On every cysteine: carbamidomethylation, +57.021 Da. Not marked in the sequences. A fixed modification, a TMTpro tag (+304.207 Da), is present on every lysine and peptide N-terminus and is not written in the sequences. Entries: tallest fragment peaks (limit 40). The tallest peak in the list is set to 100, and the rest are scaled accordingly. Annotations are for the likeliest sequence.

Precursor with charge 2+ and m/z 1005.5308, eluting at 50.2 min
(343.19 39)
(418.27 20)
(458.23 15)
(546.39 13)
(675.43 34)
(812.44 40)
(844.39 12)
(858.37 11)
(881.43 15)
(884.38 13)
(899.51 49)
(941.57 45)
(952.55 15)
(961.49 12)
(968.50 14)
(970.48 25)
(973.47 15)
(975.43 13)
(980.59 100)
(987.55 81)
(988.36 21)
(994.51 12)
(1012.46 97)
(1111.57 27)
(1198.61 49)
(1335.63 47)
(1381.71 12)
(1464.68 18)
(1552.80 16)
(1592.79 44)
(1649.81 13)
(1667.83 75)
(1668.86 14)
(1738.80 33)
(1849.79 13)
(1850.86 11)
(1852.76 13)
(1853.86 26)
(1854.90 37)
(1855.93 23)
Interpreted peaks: 343.19 y3 +APR | 458.23 y4 +D | 844.39 y8 | 1012.46 y10 +PA | 1111.57 y11 +V | 1198.61 y12 +S | 1335.63 y13 +H | 1464.68 y14 +E | 1592.79 y16 +GA | 418.27 b1 +L | 546.39 b3 +GA | 675.43 b4 +E | 812.44 b5 +H | 899.51 b6 +S | 1552.80 b13 | 1667.83 b14 +D | 1738.80 b15 +A | 994.51 y10-18 | 881.43 b6-18 | 980.59 b7-18 | 1649.81 b14-18 | 970.48 a7 | 1668.86 b14 13C
Sequences that fit:
  LGAEHSVPAGTVEDAPR (very high, 99%)
Modified residues: only the fixed ones
Formula: C80[13C]7H141N23[15N]2O29
Theoretical neutral mass: 2009.0503 Da
Intensity explained: 68%
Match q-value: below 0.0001
Organism: Streptomyces formicae
Observed mass: 2009.047 Da
Order not fixed by the main ion series: G2-A3, P8-A9, G10-E13, P16-R17

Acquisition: The sample material stems from Streptomyces formicae. Sample conditions: material: whole-cell biomass; medium: SFM agar; time: 5 days growth. The enzyme used for digestion was trypsin. Measured on Orbitrap Eclipse (CID). Low-resolution MS/MS; allow 0.5 m/z on fragment masses.